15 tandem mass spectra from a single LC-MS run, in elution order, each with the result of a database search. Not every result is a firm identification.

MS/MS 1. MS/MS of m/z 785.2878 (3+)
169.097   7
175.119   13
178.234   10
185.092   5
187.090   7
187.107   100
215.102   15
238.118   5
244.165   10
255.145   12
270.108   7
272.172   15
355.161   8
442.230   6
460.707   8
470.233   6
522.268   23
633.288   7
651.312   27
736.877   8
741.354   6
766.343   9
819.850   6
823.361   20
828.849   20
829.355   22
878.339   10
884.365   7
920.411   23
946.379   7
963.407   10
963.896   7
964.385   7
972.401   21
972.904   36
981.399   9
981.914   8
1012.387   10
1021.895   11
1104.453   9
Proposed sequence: DVGTEPRS[+79.9663]DDDS[+79.9663]PGDESYPR, probability 55%; or DVGT[+79.9663]EPRSDDDS[+79.9663]PGDESYPR, probability 30%
Observed mass: 2352.842 Da
Identified fragments for the leading candidate: 175.119 = y1 | 187.107 = a2 | 215.102 = b2 | 255.145 = y2-NH3 | 270.108 = int PGD | 272.172 = y2 | 355.161 = b4-H2O | 460.707 = y8++ | 522.268 = y4 | 633.288 = y5-H2O | 651.312 = y5 | 766.343 = y6 | 823.361 = y7 | 920.411 = y8 | 1104.453 = y10-H3PO4

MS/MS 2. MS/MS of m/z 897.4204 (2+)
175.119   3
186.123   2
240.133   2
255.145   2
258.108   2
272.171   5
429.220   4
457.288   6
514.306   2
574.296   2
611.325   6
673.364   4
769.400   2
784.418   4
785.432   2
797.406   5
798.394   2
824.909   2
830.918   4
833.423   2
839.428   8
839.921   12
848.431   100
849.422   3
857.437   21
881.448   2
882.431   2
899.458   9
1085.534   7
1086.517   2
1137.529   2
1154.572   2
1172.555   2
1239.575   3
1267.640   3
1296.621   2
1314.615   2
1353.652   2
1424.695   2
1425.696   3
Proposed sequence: GAGSRLS[+79.9663]WPESEGKPR, probability 95%
Elemental formula: C73H117N24O27P | Error: +0.3 ppm | Observed mass: 1792.826 Da
Identified fragments: 175.119 = y1 | 186.123 = int GK | 255.145 = y2-NH3 | 272.171 = y2 | 429.220 = b5 | 457.288 = y4 | 611.325 = b7-H3PO4 | 673.364 = y6 | 797.406 = b8-H3PO4 | 848.431 = prec-H3PO4++ | 881.448 = y8-H2O | 882.431 = y8-NH3 | 899.458 = y8 | 1085.534 = y9 | 1239.575 = b12-H3PO4 | 1267.640 = y11-H3PO4 | 1424.695 = b14-H3PO4 | 1425.696 = b14-H3PO4 M+1

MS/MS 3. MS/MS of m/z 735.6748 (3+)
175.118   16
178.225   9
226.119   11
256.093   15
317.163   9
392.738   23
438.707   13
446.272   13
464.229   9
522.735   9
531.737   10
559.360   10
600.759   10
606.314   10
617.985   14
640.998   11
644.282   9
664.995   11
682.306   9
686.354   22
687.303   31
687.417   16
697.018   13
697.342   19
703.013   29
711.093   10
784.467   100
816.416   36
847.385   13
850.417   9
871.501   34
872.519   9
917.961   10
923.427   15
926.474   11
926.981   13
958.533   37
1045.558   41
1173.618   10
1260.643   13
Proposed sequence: DAS[+79.9663]PGRGSHSQSSSPGALTLGR, probability 98%
Elemental formula: C85H142N31O36P | Error: +2.5 ppm | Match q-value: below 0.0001 | Observed mass: 2204.003 Da
Identified fragments: 175.118 = y1 | 226.119 = int PGA | 256.093 = b3-H3PO4 | 392.738 = y8++ | 446.272 = y4 | 531.737 = b11-H3PO4++ | 559.360 = y5 | 617.985 = y19+++ | 687.417 = y7 | 703.013 = prec-H3PO4+++ | 784.467 = y8 | 847.385 = b9-H3PO4 | 871.501 = y9 | 917.961 = y19-NH3++ | 926.474 = y19++ | 926.981 = y19++ M+1 | 958.533 = y10 | 1045.558 = y11 | 1173.618 = y12 | 1260.643 = y13

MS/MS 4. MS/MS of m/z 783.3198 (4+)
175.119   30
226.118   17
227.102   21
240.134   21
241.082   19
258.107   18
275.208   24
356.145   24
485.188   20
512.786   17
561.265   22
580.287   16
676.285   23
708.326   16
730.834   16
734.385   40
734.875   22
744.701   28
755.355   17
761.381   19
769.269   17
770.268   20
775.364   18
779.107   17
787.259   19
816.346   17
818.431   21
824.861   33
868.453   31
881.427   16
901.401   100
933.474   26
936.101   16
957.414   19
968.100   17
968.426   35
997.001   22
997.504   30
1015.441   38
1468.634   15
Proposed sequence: ESES[+79.9663]DQEPEEEIGMTSEKNPQDEQER, probability 45%; or ES[+79.9663]ESDQEPEEEIGMTSEKNPQDEQER, probability 45%
Observed mass: 3129.250 Da
Identified fragments for the leading candidate: 175.119 = y1 | 356.145 = int EPE | 485.188 = int EPEE | 561.265 = y4 | 676.285 = y5 | 730.834 = y12++ | 816.346 = y14-NH3++ | 824.861 = y14++ | 901.401 = y7 | 1015.441 = y8

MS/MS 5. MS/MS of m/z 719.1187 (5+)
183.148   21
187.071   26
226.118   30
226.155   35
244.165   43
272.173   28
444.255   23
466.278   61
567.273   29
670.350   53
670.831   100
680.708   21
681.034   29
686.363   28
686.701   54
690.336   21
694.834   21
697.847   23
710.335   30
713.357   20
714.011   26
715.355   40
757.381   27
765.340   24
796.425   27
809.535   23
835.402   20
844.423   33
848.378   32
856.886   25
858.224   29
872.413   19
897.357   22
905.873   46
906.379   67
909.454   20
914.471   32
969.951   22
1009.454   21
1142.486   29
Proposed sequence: GTPSGTPATSPPPAPPC[+57.0215]PQDDC[+57.0215]VHGSAAQAS[+79.9663]ATAPR, probability 40%; or GTPSGTPATS[+79.9663]PPPAPPC[+57.0215]PQDDC[+57.0215]VHGSAAQASATAPR, probability 5%
Observed mass: 3590.557 Da
Identified fragments for the leading candidate: 272.173 = y2 | 444.255 = y4 | 848.378 = y17-H3PO4++ | 897.357 = y17++

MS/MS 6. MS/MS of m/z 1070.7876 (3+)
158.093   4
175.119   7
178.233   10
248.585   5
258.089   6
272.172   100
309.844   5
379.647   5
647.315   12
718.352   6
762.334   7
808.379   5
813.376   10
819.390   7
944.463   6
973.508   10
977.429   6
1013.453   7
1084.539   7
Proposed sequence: AAKPC[+57.0215]PTEAS[+79.9663]PPAASPSGDSS[+79.9663]PPATAPYDPR, probability 15%; or AAKPC[+57.0215]PTEAS[+79.9663]PPAAS[+79.9663]PSGDSSPPATAPYDPR, probability 10%; or AAKPC[+57.0215]PTEASPPAAS[+79.9663]PSGDSS[+79.9663]PPATAPYDPR, probability 10%
Observed mass: 3209.341 Da
Identified fragments for the leading candidate: 158.093 = y1-NH3 | 175.119 = y1 | 258.089 = int PC[+57.0215] | 272.172 = y2 | 647.315 = y5 | 718.352 = y6 | 1084.539 = y10

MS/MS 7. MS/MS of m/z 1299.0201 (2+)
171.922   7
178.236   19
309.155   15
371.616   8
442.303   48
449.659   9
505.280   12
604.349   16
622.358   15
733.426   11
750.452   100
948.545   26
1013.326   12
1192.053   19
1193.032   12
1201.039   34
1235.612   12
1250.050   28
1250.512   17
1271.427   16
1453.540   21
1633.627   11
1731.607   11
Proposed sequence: S[+79.9663]NSQC[+57.0215]DSHDEEIS[+79.9663]PTPPNPVVK, probability 20%; or SNSQC[+57.0215]DS[+79.9663]HDEEIS[+79.9663]PTPPNPVVK, probability 20%; or SNS[+79.9663]QC[+57.0215]DSHDEEIS[+79.9663]PTPPNPVVK, probability 15%
Observed mass: 2596.026 Da
Identified fragments for the leading candidate: 309.155 = int PPN | 442.303 = y4 | 505.280 = int PPNPV | 604.349 = int PPNPVV | 733.426 = y7-NH3 | 750.452 = y7 | 948.545 = y9 | 1013.326 = b9-H3PO4 | 1250.050 = prec-H3PO4++ | 1271.427 = b11-H3PO4

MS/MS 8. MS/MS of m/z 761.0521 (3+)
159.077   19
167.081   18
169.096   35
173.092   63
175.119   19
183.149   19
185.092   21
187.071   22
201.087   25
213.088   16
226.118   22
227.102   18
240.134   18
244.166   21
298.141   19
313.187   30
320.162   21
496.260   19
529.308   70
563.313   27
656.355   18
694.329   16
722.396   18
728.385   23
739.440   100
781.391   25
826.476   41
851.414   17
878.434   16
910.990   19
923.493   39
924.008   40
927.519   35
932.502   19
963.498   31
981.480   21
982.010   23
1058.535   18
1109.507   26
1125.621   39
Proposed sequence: TAFPSKLETT[+79.9663]PTTSPLPERK, probability 50%; or TAFPS[+79.9663]KLETTPTTSPLPERK, probability 25%; or TAFPSKLET[+79.9663]TPTTSPLPERK, probability 15%
Observed mass: 2280.134 Da
Identified fragments for the leading candidate: 167.081 = int PS-H2O | 173.092 = b2 | 185.092 = int PS | 227.102 = int PE | 313.187 = y5-NH3++ | 320.162 = b3 | 529.308 = y4 | 563.313 = y10++ | 656.355 = int PSKLET | 728.385 = prec-H3PO4+++ | 739.440 = y6 | 826.476 = y7 | 927.519 = y8 | 932.502 = y17-H3PO4++ | 1058.535 = b10-H3PO4 | 1125.621 = y10

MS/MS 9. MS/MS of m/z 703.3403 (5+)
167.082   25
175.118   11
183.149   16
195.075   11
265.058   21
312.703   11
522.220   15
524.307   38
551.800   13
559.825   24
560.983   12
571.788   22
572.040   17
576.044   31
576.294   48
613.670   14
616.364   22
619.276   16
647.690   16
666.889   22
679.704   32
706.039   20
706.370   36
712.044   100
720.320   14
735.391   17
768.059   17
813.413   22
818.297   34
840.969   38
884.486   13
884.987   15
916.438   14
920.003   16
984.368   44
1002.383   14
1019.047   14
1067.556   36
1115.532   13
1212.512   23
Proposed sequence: TPS[+79.9663]PPEEPSPLPS[+79.9663]PTASPNHTLAPASPAPVRPR, probability 30%; or T[+79.9663]PSPPEEPSPLPS[+79.9663]PTASPNHTLAPASPAPVRPR, probability 25%; or TPS[+79.9663]PPEEPS[+79.9663]PLPSPTASPNHTLAPASPAPVRPR, probability 15%; or T[+79.9663]PSPPEEPS[+79.9663]PLPSPTASPNHTLAPASPAPVRPR, probability 15%
Observed mass: 3511.665 Da
Identified fragments for the leading candidate: 175.118 = y1 | 265.058 = int PS[+79.9663] | 312.703 = y5++ | 524.307 = y10++ | 559.825 = y11++ | 560.983 = y16+++ | 613.670 = y18+++ | 616.364 = y12++ | 666.889 = y13++ | 679.704 = y20+++ | 720.320 = b7-H3PO4 | 818.297 = b7 | 840.969 = y16++ | 884.486 = y17++ | 884.987 = y17++ M+1 | 920.003 = y18++ | 984.368 = b9-H2O | 1002.383 = b9 | 1019.047 = y20++ | 1212.512 = b11

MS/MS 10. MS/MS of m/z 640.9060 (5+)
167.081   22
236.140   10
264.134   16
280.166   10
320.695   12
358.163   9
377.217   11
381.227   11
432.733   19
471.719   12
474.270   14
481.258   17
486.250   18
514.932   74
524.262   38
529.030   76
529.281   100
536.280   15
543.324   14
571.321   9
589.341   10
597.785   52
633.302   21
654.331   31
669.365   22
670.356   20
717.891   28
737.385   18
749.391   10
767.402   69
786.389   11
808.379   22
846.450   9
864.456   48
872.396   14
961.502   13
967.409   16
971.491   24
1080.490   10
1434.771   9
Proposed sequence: VKEVHDELEDLPS[+79.9663]PPPPLS[+79.9663]PPPTTSPHK, probability 90%
Elemental formula: C137H216N34O50P2 | Error: +1.8 ppm | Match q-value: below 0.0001 | Observed mass: 3199.494 Da
Identified fragments: 358.163 = int DEL | 381.227 = y3 | 432.733 = y8++ | 481.258 = y9++ | 597.785 = b10++ | 654.331 = b11++ | 669.365 = y13-H3PO4++ | 670.356 = y6 | 717.891 = y14-H3PO4++ | 749.391 = y7-H2O | 767.402 = y7 | 846.450 = y8-H2O | 864.456 = y8 | 961.502 = y9 | 1434.771 = y14-H3PO4

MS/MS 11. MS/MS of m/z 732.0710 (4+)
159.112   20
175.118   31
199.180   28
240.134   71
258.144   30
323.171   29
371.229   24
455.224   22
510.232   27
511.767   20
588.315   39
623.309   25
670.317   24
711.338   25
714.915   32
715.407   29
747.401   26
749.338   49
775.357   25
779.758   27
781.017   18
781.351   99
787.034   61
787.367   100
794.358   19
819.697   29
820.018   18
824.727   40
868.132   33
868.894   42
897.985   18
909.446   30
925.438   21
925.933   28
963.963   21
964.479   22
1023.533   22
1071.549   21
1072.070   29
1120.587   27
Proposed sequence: GSIILDS[+79.9663]GHLS[+79.9663]TASSSDDLKGEEGSFR, probability 10%; or GSIILDSGHLS[+79.9663]TAS[+79.9663]SSDDLKGEEGSFR, probability 10%; or GSIILDS[+79.9663]GHLSTAS[+79.9663]SSDDLKGEEGSFR, probability 10%; or GSIILDSGHLS[+79.9663]TASS[+79.9663]SDDLKGEEGSFR, probability 5%
Observed mass: 2924.255 Da
Identified fragments for the leading candidate: 175.118 = y1 | 240.134 = b3-H2O | 258.144 = b3 | 371.229 = b4 | 455.224 = y8++ | 511.767 = y9++ | 670.317 = y12++ | 781.351 = y7 | 909.446 = y8

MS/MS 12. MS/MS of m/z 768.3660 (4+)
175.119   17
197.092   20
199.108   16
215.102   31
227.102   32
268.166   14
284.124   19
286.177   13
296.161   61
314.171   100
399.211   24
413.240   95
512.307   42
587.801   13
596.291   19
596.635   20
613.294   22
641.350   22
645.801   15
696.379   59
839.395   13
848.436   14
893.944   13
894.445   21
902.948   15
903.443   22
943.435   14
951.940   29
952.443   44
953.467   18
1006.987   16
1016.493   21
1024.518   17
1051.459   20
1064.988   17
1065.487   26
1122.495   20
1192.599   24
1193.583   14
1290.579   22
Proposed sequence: [+42.0106]-ATVVVEATEPEPSGSIGNPAASTS[+79.9663]PSLSHR, probability 60%; or [+42.0106]-ATVVVEATEPEPSGSIGNPAAS[+79.9663]TSPSLSHR, probability 20%; or [+42.0106]-ATVVVEATEPEPSGSIGNPAAST[+79.9663]SPSLSHR, probability 10%
Observed mass: 3069.435 Da
Identified fragments for the leading candidate: 175.119 = y1 | 197.092 = b2-H2O | 199.108 = int EP-CO | 215.102 = b2 | 227.102 = int EP | 286.177 = a3 | 296.161 = b3-H2O | 314.171 = b3 | 399.211 = y3 | 413.240 = b4 | 512.307 = b5 | 641.350 = b6 | 645.801 = y12++ | 696.379 = y6 | 902.948 = y19-H3PO4++ | 903.443 = y19-H3PO4++ M+1 | 943.435 = y19-NH3++ | 951.940 = y19++ | 952.443 = y19++ M+1 | 1024.518 = y10-H3PO4 | 1051.459 = y9 | 1064.988 = y21++ | 1065.487 = y21++ M+1 | 1122.495 = y10 | 1192.599 = y12-H3PO4 | 1290.579 = y12

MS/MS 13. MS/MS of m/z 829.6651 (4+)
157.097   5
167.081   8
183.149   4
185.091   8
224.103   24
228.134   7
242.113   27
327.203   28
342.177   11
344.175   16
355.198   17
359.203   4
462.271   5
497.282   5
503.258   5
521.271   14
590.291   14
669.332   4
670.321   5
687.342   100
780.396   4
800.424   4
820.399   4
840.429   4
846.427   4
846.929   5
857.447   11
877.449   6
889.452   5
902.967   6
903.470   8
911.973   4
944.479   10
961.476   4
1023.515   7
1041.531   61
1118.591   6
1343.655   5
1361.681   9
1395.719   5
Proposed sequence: LNNLSPASHLASSS[+79.9663]PPPGLPSGLPSGLPSGSPSR, probability 50%; or LNNLSPASHLASS[+79.9663]SPPPGLPSGLPSGLPSGSPSR, probability 15%; or LNNLSPASHLAS[+79.9663]SSPPPGLPSGLPSGLPSGSPSR, probability 15%; or LNNLS[+79.9663]PASHLASSSPPPGLPSGLPSGLPSGSPSR, probability 10%
Observed mass: 3314.631 Da
Identified fragments for the leading candidate: 157.097 = int SP-CO | 167.081 = int SP-H2O | 185.091 = int SP | 224.103 = int PSG-H2O | 228.134 = b2 | 242.113 = int PSG | 342.177 = b3 | 344.175 = y7++ | 355.198 = int GLPS | 359.203 = y3 | 462.271 = int PPPGL | 503.258 = y5 | 521.271 = y11++ | 590.291 = y6 | 669.332 = y7-H2O | 670.321 = y7-NH3 | 687.342 = y7 | 780.396 = b8-NH3 | 800.424 = y8 | 857.447 = y9 | 911.973 = b19-H3PO4++ | 944.479 = y10 | 1023.515 = y11-H2O | 1041.531 = y11 | 1118.591 = b11 | 1361.681 = b14-H3PO4 | 1395.719 = y15

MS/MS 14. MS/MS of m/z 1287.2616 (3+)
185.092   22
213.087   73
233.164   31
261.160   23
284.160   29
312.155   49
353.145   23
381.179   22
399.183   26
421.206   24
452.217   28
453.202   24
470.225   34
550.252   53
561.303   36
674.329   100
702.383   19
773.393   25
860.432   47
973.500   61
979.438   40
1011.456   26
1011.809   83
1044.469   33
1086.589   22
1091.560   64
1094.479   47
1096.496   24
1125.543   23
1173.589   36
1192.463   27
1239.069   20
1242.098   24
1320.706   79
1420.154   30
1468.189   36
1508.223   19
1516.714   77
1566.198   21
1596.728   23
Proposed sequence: FLPDVSAPPPEEPHSDS[+79.9663]EGAGSGAQPHLLSVPELC[+57.0215]R, probability 30%; or FLPDVSAPPPEEPHS[+79.9663]DSEGAGSGAQPHLLSVPELC[+57.0215]R, probability 30%; or FLPDVSAPPPEEPHSDSEGAGS[+79.9663]GAQPHLLSVPELC[+57.0215]R, probability 25%
Observed mass: 3858.763 Da
Identified fragments for the leading candidate: 233.164 = a2 | 261.160 = b2 | 284.160 = int SVP | 312.155 = int PDV | 421.206 = int PPPE | 470.225 = int PDVSA | 550.252 = int PPPEE | 674.329 = y5 | 773.393 = y6 | 860.432 = y7 | 973.500 = y8 | 1086.589 = y9 | 1242.098 = y24-H3PO4++ | 1320.706 = y11 | 1468.189 = y28-H3PO4++ | 1516.714 = y29-H3PO4++

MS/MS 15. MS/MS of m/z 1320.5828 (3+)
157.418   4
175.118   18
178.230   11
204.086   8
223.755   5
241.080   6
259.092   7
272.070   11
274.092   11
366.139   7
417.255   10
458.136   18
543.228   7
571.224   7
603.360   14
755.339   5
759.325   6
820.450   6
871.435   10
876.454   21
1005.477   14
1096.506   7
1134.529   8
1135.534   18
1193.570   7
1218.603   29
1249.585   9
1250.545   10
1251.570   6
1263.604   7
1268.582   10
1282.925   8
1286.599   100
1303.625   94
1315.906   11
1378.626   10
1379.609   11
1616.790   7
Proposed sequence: QC[+57.0215]EGITS[+79.9663]PEGSKSIVEGIIEEEEEDEEGSESVNKR, probability 55%; or QC[+57.0215]EGITSPEGSKS[+79.9663]IVEGIIEEEEEDEEGSESVNKR, probability 10%; or QC[+57.0215]EGITSPEGS[+79.9663]KSIVEGIIEEEEEDEEGSESVNKR, probability 10%; or QC[+57.0215]EGIT[+79.9663]SPEGSKSIVEGIIEEEEEDEEGSESVNKR, probability 10%
Observed mass: 3958.727 Da
Identified fragments for the leading candidate: 175.118 = y1 | 241.080 = int EE-H2O | 259.092 = int EE | 272.070 = b2-NH3 | 417.255 = y3 | 458.136 = b4-NH3 | 571.224 = b5-NH3 | 603.360 = y5 | 876.454 = y8 | 1005.477 = y9 | 1134.529 = y10 | 1249.585 = y11 | 1251.570 = y22-NH3++ | 1303.625 = y23++ | 1378.626 = y12

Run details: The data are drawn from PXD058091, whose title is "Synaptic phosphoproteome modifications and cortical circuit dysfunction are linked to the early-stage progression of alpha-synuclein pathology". organism=Mus musculus. Conditions of this sample: strain: C57; material: sensorimotor cortex homogenate; treatment: alpha-synuclein preformed fibrils; time: 3 months post-injection; extract: phosphopeptide enrichment (PolyMAC). The proteins underwent trypsin digestion. Note that the data were acquired on Orbitrap Fusion Lumos with HCD fragmentation.